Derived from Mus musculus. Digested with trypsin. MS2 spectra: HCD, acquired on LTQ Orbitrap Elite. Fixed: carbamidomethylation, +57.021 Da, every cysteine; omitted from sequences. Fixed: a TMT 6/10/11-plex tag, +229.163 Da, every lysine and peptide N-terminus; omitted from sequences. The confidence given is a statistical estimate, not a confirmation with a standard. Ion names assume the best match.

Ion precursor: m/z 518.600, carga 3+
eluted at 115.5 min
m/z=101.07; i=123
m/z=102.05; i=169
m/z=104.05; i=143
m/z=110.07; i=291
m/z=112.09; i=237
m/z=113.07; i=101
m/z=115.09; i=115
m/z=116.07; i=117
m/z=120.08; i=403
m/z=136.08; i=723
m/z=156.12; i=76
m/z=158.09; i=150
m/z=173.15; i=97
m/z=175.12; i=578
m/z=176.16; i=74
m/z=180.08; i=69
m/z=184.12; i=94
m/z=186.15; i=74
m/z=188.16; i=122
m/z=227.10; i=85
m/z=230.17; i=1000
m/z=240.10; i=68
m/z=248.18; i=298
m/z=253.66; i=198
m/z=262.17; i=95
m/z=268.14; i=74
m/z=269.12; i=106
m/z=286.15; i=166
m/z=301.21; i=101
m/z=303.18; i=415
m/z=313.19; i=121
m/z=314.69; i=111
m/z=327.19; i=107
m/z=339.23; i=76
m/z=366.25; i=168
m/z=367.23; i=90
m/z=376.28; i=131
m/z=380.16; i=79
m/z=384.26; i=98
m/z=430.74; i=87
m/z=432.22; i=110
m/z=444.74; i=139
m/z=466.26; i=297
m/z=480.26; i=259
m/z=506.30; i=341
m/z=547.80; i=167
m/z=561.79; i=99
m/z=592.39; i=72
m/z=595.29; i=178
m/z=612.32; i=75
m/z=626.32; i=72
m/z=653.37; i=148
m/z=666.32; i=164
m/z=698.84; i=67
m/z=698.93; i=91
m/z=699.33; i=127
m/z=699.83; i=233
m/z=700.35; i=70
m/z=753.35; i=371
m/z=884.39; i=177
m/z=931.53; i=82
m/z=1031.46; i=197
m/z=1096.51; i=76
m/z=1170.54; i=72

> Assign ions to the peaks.
imm Q 101.07
imm E 102.05
imm M 104.05
imm H 110.07
imm R-NH3 112.09
imm F 120.08
imm Y 136.08
y1-NH3 158.09
y1 175.12
b1 2+ 184.12
cleaved tag 230.17
b2-NH3 2+ 253.66
b2 2+ 262.17
y2-NH3 286.15
y2 303.18
b3-NH3 2+ 327.19
a1 339.23
b1 367.23
y3 432.22
b5 2+ 444.74
b6 2+ 480.26
b2-NH3 506.30
b7 2+ 561.79
y4 595.29
b8 2+ 626.32
b3-NH3 653.37
y5 666.32
y6 753.35
y7 884.39
y8 1031.46
y9-NH3 1170.54

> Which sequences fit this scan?
HRFMSAYEQR - very strong, 99%